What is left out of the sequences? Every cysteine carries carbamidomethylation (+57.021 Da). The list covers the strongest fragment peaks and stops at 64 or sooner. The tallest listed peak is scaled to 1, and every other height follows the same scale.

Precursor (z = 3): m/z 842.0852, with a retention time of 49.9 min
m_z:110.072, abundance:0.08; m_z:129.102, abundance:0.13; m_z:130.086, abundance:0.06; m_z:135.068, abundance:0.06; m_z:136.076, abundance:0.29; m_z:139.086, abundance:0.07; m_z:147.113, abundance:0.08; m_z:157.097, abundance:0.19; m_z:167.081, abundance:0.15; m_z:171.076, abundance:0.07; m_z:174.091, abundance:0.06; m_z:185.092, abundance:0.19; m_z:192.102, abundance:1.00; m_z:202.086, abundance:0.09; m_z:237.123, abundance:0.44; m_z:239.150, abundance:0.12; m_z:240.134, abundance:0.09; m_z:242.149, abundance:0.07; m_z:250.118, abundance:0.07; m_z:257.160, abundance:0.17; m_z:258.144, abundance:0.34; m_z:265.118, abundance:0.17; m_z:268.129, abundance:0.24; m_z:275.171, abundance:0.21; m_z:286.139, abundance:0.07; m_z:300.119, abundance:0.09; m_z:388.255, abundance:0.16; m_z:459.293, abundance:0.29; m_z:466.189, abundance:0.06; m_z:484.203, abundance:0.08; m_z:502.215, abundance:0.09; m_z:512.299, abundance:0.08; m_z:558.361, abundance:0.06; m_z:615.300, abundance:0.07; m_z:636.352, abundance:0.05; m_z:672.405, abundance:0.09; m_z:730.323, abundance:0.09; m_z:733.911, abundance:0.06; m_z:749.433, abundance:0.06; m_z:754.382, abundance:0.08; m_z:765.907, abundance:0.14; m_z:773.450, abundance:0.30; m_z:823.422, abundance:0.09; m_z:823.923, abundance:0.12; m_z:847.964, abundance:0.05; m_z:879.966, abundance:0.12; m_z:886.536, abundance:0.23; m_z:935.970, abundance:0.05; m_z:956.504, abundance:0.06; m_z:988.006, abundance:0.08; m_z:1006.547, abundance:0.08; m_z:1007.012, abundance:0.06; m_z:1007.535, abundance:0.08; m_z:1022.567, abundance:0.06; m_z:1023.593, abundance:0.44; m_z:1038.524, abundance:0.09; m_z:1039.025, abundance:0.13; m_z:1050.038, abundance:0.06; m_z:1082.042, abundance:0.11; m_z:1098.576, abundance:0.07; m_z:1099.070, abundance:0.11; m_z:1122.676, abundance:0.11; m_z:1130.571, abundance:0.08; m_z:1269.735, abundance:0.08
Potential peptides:
1) YTPSTSELDNM[Oxidation]FVHLTNVAIQK	0.99
Theoretical neutral mass: 2523.2315 Da | Species: Homo sapiens | Precursor neutral mass: 2523.234 Da | Order not fixed by the main ion series: Y1-T2, S6-E7, N10-M11
Peak assignments: a2 237.123, y9 1023.593, y2-NH3 258.144, y7 773.450, Imm-Y 136.076, y4 459.293, int. TPS-H2O 268.129, y8 886.536, y2 275.171, int. PS-CO 157.097, int. PS 185.092, b2 265.118, y2-H2O 257.160, y3 388.255, int. PS-H2O 167.081, y13^2 765.907, y1-H2O 129.102, y18^2+i 1039.025, y15^2 879.966, y14^2+i 823.923, y10 1122.676, y20-CH4SO^2+i 1099.070, y19^2 1082.042, y14^2 823.422, y6 672.405, int. PSTSE 502.215, y18^2 1038.524, y17^2 988.006, y20^2 1130.571, y1 147.113, y9^2 512.299, Imm-H 110.072, y11 1269.735, int. IQ 242.149, y20-CH4SO^2 1098.576, int. PSTSEL 615.300, int. TPS 286.139, y13-CH4SO^2 733.911, y19-CH4SO^2 1050.038, y5 558.361, y1-NH3 130.086, y15-CH4SO^2 847.964, y16-NH3^2 935.970

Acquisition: The sample comes from Homo sapiens. Digestion: trypsin. Ions fragmented via HCD.